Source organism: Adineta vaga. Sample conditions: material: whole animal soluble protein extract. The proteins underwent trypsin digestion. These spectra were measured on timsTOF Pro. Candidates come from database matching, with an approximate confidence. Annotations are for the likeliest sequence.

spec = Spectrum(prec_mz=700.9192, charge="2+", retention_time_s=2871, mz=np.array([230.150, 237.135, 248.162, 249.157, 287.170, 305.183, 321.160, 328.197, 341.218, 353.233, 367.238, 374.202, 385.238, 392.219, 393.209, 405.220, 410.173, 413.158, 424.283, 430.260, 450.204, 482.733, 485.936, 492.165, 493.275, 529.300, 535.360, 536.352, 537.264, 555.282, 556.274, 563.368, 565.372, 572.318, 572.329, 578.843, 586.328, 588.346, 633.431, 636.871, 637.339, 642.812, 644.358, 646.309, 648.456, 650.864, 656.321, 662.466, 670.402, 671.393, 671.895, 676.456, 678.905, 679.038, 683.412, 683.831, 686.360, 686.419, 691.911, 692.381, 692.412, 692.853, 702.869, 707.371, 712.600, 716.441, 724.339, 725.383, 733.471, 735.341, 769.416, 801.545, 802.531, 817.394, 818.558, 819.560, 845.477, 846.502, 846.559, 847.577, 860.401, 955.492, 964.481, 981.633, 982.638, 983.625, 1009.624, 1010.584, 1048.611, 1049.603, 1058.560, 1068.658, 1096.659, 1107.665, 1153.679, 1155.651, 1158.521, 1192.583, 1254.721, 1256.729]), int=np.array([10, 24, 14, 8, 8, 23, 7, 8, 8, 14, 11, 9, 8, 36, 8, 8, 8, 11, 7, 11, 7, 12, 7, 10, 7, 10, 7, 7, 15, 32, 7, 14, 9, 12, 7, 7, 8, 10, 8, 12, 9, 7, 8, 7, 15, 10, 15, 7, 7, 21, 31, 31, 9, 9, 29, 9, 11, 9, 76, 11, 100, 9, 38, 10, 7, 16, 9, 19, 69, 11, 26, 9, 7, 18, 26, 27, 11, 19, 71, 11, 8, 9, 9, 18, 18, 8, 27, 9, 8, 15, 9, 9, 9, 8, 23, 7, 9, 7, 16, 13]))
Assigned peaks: p-NH3++ 692.412, p-H2O++ 691.911, b(8) 846.559, b(7) 733.471, y(4) 392.219, y(5) 555.282, b(6) 676.456, b(9) 1009.624, b(2)-NH3 237.135, y(3) 305.183, b(11) 1153.679, y(7) 725.383, a(9) isotope 982.638, a(9) 981.633, b(12) 1254.721, b(7)-NH3 716.441, y(5)-H2O 537.264, a(6) 648.456, b(3) 353.233, b(5) 563.368, y(2) 248.162, b(7)++ 367.238, y(7)-H2O 707.371, y(2)-H2O 230.150, y(4)-H2O 374.202, b(10) 1096.659, a(10) 1068.658, y(3)-H2O 287.170, y(10) 1048.611
Best match: RPVPLLGLYSGTK
Probability: 0.99
Elemental formula: C65H109N17O17 | Explained intensity: 49% | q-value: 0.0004 | Observed mass: 1399.824 Da